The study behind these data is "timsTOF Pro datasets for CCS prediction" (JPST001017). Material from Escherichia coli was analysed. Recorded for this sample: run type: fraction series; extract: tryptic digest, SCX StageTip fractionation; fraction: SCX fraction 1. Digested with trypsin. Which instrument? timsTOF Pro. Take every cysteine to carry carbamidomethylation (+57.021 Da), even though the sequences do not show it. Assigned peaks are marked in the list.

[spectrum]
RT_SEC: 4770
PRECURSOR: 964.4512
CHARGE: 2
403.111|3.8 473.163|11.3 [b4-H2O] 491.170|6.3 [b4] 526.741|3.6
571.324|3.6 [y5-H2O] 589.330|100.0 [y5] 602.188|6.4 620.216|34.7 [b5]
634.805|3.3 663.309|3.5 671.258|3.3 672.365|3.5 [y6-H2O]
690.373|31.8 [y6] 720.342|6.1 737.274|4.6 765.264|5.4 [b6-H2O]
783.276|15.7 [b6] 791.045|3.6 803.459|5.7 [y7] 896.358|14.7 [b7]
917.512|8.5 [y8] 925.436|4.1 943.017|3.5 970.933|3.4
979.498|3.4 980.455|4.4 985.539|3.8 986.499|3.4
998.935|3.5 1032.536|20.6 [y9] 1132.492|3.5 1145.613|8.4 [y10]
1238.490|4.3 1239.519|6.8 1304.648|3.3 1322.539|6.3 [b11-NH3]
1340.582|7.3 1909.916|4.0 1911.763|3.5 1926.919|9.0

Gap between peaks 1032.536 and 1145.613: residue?
The separation is 113.077, consistent with leucine or isoleucine (L/I) at residue mass 113.084.

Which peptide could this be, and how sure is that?
[-17.0265]-QYTDEYLDNITPPFTK [99%]

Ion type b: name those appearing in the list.
b4, b5, b6 and b7.

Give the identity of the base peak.
The ion y5 gives the peak at m/z 589.330; it corresponds to the last 5 residues (PPFTK), charge 1+.

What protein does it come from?
Constitutive lysine decarboxylase (ldcC, P52095), residues 119 to 134.

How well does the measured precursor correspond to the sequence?
The computed m/z is 964.4516; the error is therefore -0.5 ppm.